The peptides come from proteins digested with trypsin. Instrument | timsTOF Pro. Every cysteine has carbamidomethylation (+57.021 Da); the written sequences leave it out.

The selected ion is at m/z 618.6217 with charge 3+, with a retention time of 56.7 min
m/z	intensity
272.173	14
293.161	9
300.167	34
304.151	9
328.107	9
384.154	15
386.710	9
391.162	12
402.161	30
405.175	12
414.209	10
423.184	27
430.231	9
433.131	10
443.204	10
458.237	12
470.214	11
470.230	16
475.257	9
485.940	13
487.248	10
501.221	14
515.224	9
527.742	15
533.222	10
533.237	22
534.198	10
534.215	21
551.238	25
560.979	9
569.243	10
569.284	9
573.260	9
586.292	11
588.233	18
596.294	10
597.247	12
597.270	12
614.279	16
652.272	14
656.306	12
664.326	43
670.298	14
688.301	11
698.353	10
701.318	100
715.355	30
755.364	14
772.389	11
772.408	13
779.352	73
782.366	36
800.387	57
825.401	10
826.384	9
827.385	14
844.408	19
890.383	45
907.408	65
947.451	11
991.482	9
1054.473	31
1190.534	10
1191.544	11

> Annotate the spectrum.
423.184 -> y3, 551.238 -> y4, 664.326 -> y5, 779.352 -> y6, 907.408 -> y7, 1054.473 -> y8, 527.742 -> y8 2+, 300.167 -> b2, 458.237 -> b4, 586.292 -> b5, 701.318 -> b6, 800.387 -> b7, 947.451 -> b8, 1190.534 -> b10, 405.175 -> y3-H2O, 487.248 -> y4-CH4SO, 533.237 -> y4-H2O, 534.215 -> y4-NH3, 715.355 -> y6-CH4SO, 890.383 -> y7-NH3, 272.173 -> a2, 772.389 -> a7, 1191.544 -> b10 M+1

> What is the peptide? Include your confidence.
LWGTQDVFQDIQEM[Oxidation]K
Assignment confidence: 0.99

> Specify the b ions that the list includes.
b2, b4, b5, b6, b7, b8 and b10.